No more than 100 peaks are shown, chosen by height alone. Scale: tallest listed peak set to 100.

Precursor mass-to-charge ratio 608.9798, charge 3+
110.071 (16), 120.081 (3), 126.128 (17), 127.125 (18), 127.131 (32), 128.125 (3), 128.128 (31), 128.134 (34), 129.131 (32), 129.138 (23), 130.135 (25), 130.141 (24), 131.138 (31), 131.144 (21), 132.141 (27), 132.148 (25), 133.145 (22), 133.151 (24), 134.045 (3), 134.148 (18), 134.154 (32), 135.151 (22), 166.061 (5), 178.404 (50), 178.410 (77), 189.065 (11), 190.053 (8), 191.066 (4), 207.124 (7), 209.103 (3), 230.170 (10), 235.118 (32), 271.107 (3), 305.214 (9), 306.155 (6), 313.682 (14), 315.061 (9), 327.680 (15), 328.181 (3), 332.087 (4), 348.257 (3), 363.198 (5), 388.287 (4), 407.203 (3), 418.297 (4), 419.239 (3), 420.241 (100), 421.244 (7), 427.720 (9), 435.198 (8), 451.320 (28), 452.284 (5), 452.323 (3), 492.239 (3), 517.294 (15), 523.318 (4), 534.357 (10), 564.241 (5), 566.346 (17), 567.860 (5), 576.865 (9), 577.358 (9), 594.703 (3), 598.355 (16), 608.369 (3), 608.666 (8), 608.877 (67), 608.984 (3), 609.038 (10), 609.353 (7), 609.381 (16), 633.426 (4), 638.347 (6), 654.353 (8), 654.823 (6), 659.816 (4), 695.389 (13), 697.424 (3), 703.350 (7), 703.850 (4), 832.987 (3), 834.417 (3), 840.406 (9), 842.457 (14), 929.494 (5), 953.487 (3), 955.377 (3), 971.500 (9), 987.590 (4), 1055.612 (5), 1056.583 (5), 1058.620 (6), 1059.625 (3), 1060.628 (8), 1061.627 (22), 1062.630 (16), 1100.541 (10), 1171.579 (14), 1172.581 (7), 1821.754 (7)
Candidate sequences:
- [+304.2071]-DPHAEEFEDK[+304.2071] | 0.99
Modifications: a TMTpro tag on the N-terminus and a TMTpro tag on K10
Chemical formula: C68[13C]14H123N15[15N]4O27
Intensity explained: 60%
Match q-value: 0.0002
Protein match: EH domain-binding protein 1 (EHBP1, Q8NDI1)
Organism: Homo sapiens
Annotated peaks:
110.071  Imm-H
120.081  Imm-F
126.128  tag reporter
127.125  tag reporter
127.131  tag reporter
128.125  tag reporter
128.128  tag reporter
128.134  tag reporter
129.131  tag reporter
129.138  tag reporter
130.135  tag reporter
130.141  tag reporter
131.138  tag reporter
131.144  tag reporter
132.141  tag reporter
132.148  tag reporter
133.145  tag reporter
133.151  tag reporter
134.148  tag reporter
134.154  tag reporter
135.151  tag reporter
305.214  whole tag
306.155  PHA internal
327.680  b3(2+)
328.181  b3(2+) 13C
363.198  b4(2+)
420.241  b1
421.244  b1 13C
427.720  b5(2+)
435.198  PHAE internal
451.320  y1
452.323  y1 13C
492.239  b6(2+)
517.294  b2
564.241  PHAEE internal
566.346  y2
608.984  precursor(3+)
654.353  b3
654.823  y8(2+)
695.389  y3
703.350  y9(2+)
703.850  y9(2+) 13C
842.457  y4
953.487  y5-H2O
971.500  y5
1100.541  y6
1171.579  y7
1172.581  y7 13C

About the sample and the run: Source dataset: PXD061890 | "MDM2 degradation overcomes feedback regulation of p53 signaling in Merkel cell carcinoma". The sample was obtained from Homo sapiens. Proteolytic enzyme: trypsin. How were the spectra acquired? On Orbitrap Fusion Lumos, using HCD.